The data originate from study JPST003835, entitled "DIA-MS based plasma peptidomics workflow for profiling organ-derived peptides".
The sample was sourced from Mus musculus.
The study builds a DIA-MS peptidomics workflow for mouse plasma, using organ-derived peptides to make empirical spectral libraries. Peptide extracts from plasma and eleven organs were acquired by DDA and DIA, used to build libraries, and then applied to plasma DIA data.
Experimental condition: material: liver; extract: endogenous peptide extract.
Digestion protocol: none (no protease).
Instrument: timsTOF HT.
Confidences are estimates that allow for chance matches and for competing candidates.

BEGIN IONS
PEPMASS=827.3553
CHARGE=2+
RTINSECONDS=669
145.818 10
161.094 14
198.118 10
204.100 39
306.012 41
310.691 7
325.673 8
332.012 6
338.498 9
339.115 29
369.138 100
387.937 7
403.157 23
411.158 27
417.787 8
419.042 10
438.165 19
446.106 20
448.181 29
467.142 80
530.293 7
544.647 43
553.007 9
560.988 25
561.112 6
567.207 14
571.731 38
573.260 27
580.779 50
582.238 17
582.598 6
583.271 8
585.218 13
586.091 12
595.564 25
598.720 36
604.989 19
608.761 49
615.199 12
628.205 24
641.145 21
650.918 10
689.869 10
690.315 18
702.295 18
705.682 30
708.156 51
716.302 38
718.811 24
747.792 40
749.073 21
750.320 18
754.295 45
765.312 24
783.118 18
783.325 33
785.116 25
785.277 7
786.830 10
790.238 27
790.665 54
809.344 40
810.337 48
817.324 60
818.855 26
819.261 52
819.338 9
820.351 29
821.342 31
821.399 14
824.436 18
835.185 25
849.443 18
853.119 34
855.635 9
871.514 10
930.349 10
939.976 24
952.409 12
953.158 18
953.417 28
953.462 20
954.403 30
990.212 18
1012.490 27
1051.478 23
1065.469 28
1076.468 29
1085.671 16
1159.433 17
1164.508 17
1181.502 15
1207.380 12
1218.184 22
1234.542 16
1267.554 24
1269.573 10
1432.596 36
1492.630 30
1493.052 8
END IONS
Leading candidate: EQESEVDMKSATDNA
ID confidence: 0.99
Next best: none found
Molecular formula: C64H104N18O31S; Error: +7.5 ppm; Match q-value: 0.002; Taxon: Mus musculus; Neutral mass: 1652.696 Da; Residues the ladder does not order: E1-E3, S4-E5, M8-K9, T12-D13, N14-A15
Fragment ions:
204.100: y2
369.138: b3-H2O
582.238: b10++
585.218: b5-H2O
608.761: b11-H2O++
702.295: b6
817.324: b7
818.855: prec-NH3++
820.351: y8-NH3
930.349: b8-H2O
952.409: y9
1051.478: y10
1076.468: b9
1234.542: b11
1267.554: y12
1432.596: b13-H2O